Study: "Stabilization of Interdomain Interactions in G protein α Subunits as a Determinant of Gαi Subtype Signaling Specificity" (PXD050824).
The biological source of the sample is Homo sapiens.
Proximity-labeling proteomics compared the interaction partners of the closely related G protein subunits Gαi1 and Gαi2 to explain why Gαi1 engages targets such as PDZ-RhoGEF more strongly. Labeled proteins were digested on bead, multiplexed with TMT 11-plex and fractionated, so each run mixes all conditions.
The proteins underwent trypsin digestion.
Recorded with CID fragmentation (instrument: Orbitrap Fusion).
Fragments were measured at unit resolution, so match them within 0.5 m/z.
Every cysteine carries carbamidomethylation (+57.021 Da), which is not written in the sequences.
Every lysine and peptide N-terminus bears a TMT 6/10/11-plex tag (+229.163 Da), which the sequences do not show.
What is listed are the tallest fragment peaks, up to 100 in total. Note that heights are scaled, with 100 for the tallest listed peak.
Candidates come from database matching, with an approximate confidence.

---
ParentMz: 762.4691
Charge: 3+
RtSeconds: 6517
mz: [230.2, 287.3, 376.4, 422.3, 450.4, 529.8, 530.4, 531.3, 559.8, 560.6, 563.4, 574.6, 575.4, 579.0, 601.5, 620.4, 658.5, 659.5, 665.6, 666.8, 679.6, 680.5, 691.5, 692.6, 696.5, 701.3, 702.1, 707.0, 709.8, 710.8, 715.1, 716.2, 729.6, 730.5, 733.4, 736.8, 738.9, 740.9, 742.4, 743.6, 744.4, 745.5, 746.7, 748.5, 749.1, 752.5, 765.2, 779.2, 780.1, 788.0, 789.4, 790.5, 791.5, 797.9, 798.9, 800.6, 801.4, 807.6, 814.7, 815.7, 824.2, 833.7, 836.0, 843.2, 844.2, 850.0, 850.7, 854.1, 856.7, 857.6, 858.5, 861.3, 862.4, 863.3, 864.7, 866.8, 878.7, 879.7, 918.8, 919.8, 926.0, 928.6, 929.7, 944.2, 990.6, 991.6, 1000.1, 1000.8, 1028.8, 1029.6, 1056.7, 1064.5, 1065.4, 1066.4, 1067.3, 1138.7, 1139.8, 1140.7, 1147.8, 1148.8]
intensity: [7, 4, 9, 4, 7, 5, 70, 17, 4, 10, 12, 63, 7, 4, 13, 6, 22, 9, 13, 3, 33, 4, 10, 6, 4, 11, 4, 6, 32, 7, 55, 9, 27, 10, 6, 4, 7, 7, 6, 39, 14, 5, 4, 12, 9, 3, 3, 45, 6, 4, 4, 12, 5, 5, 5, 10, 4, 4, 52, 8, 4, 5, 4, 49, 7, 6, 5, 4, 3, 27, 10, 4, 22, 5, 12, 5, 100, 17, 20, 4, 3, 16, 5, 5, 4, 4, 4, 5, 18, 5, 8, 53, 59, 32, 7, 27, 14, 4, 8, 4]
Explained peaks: 376.4 is y1, 530.4 is y3, 601.5 is y4, 658.5 is y5, 729.6 is y6, 800.6 is y7, 857.6 is y8, 928.6 is y9, 1138.7 is y11, 748.5 is y12^2, 833.7 is y14^2, 862.4 is y15^2, 918.8 is y16^2, 287.3 is b1, 450.4 is b2, 563.4 is b3, 620.4 is b4, 691.5 is b5, 790.5 is b6, 1147.8 is b7, 574.6 is b7^2, 679.6 is b9^2, 715.1 is b10^2, 743.6 is b11^2, 779.2 is b12^2, 814.7 is b13^2, 843.2 is b14^2, 878.7 is b15^2, 422.3 is a2, 531.3 is y3 M+1, 659.5 is y5 M+1, 692.6 is b5 M+1, 730.5 is y6 M+1, 791.5 is b6 M+1, 801.4 is y7 M+1, 858.5 is y8 M+1, 929.7 is y9 M+1, 1139.8 is y11 M+1, 1148.8 is b7 M+1
Interpretation: GYLGAVKPLAGAAGAPGK 99%
Modified residues: only the fixed ones
Monoisotopic mass: 2284.3876 Da
Mass error: -0.9 ppm
Bonds covered: 15 of 17
From protein: E3 SUMO-protein ligase CBX4 (CBX4, O00257)
Measured neutral mass: 2284.385 Da
Order not shown by the fragments: P8-L9, P16-G17